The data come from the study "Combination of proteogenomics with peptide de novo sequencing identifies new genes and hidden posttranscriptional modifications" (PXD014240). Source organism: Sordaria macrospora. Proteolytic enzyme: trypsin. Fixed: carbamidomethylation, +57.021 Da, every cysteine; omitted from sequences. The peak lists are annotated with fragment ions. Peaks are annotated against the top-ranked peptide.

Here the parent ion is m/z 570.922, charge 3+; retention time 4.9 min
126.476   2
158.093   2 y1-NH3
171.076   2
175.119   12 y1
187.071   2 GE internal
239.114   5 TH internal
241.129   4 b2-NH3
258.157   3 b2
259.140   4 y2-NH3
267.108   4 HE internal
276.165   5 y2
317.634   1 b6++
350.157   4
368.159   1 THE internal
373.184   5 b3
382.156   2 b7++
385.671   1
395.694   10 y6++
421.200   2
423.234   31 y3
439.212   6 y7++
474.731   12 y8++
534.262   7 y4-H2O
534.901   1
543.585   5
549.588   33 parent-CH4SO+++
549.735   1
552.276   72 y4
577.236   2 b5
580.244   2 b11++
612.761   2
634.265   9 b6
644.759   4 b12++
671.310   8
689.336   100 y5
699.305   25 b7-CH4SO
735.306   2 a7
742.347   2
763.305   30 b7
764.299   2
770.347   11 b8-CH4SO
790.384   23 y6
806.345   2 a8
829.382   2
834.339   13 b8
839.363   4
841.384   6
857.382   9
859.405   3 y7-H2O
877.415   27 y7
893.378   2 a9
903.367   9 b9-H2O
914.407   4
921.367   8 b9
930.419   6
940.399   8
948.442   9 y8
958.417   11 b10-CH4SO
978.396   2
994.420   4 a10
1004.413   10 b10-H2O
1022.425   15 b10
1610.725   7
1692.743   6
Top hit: TRDM[+15.9949]GGEASTHEFTR
Confidence: 0.99
Monoisotopic mass: 1709.7427 Da
Matched intensity: 86%
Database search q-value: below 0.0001
From protein: Isocitrate dehydrogenase [NAD] subunit 1, mitochondrial (SMACR_01458, A0A8S8ZN47)
Stretches of unproven order: T1-R2, M4-G5